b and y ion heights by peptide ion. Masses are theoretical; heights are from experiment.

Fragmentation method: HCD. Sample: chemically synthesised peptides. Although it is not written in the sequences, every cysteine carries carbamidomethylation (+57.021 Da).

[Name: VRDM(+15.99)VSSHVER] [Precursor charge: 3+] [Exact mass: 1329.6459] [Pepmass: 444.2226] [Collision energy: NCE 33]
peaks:
mass=175.119;height=360 (y1+)
mass=186.106;height=20 (b3++)
mass=256.177;height=40 (b2+)
mass=259.623;height=160 (b4++)
mass=270.648;height=699 (y4++)
mass=304.162;height=330 (y2+)
mass=309.157;height=10 (b5++)
mass=314.164;height=220 (y5++)
mass=352.673;height=70 (b6++)
mass=357.680;height=160 (y6++)
mass=371.204;height=240 (b3+)
mass=396.189;height=10 (b7++)
mass=403.230;height=999 (y3+)
mass=407.214;height=40 (y7++)
mass=464.719;height=80 (b8++)
mass=518.239;height=370 (b4+)
mass=538.245;height=20 (y9++)
mass=540.289;height=480 (y4+)
mass=616.296;height=30 (y10++)
mass=617.308;height=130 (b5+)
mass=627.321;height=450 (y5+)
mass=704.340;height=70 (b6+)
mass=714.353;height=370 (y6+)
mass=791.372;height=170 (b7+)
mass=813.421;height=30 (y7+)
mass=928.431;height=20 (b8+)

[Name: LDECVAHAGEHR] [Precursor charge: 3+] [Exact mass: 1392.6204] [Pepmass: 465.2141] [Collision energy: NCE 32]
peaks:
mass=175.119;height=280 (y1+)
mass=229.118;height=230 (b2+)
mass=285.143;height=10 (y5++)
mass=312.178;height=390 (y2+)
mass=353.673;height=290 (y6++)
mass=358.161;height=20 (b3+)
mass=389.191;height=200 (y7++)
mass=438.725;height=160 (y8++)
mass=441.220;height=30 (y3+)
mass=498.242;height=370 (y4+)
mass=518.741;height=360 (y9++)
mass=569.279;height=609 (y5+)
mass=583.262;height=460 (y10++)
mass=640.775;height=999 (y11++)
mass=706.338;height=579 (y6+)
mass=777.375;height=639 (y7+)
mass=876.443;height=220 (y8+)
mass=1036.474;height=50 (y9+)

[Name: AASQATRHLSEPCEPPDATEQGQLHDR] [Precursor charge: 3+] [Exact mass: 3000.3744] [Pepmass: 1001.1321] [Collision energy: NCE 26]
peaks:
mass=175.119;height=136 (y1+)
mass=290.146;height=91 (y2+)
mass=427.205;height=91 (y3+)
mass=540.289;height=45 (y4+)
mass=576.791;height=91 (b11++)
mass=577.781;height=91 (y10++)
mass=705.333;height=91 (b13++)
mass=725.369;height=91 (y6+)
mass=732.347;height=999 (y13++)
mass=769.854;height=545 (b14++)
mass=818.381;height=136 (b15++)
mass=853.427;height=91 (y7+)
mass=924.421;height=136 (b17++)
mass=925.410;height=318 (y16++)
mass=936.501;height=136 (b9+)
mass=982.470;height=45 (y8+)
mass=1083.518;height=91 (y9+)
mass=1152.576;height=545 (b11+)
mass=1154.555;height=182 (y10+)
mass=1288.096;height=45 (b24++)
mass=1366.635;height=136 (y12+)
mass=1463.687;height=318 (y13+)
mass=1465.676;height=136 (y26++)
mass=1538.702;height=318 (b14+)